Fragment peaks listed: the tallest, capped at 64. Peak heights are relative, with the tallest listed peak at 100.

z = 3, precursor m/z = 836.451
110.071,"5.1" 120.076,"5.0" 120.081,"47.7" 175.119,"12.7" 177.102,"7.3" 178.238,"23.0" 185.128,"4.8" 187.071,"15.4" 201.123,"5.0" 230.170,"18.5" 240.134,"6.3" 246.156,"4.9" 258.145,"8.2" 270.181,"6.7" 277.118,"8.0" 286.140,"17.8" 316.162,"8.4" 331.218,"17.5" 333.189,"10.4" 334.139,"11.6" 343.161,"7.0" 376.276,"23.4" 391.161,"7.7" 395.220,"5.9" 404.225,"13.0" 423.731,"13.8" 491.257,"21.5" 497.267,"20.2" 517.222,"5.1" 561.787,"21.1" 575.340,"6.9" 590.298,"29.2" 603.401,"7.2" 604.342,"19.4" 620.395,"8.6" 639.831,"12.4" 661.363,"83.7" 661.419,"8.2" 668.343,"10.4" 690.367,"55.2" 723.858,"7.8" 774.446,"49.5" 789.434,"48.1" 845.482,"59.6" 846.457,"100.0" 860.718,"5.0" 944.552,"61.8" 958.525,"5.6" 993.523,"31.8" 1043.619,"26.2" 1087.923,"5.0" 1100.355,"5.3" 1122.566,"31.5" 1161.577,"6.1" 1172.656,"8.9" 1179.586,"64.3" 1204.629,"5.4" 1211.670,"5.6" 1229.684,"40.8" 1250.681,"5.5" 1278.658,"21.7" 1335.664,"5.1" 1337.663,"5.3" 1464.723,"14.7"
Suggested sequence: [+229.1629]-TPFDVGFEGVGEVVALGLSASAR - very strong
Elemental formula: C110[13C]4H180N27[15N]O35
Monoisotopic mass: 2506.3270 Da
Matched intensity: 79%
Observed mass: 2506.331 Da
Peak annotations: y1 175.119 | y2 246.156 | y3 333.189 | y4 404.225 | y5 491.257 | y6 604.342 | y7 661.363 | y8 774.446 | y9 845.482 | y10 944.552 | y11 1043.619 | y12 1172.656 | y13 1229.684 | b1 331.218 | b3 575.340 | b4 690.367 | b5 789.434 | b6 846.457 | b7 993.523 | b8 1122.566 | b9 1179.586 | b10 1278.658 | b12 1464.723 | y3-NH3 316.162 | y13-H2O 1211.670 | b9-H2O 1161.577 | internal AL 185.128 | internal EG 187.071 | internal LS 201.123 | internal GLS-H2O 240.134 | internal GLS 258.145 | internal VVA 270.181 | internal FE 277.118 | internal EGV 286.140 | internal GFE 334.139 | internal EGVG 343.161 | internal GFEG 391.161 | immonium F 120.081 | whole tag 230.170

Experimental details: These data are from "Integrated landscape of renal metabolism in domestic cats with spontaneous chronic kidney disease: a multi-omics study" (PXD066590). The material is from Felis catus. The sample: material: kidney medulla. Protease used: trypsin. The mass spectrometer was Orbitrap Fusion Lumos.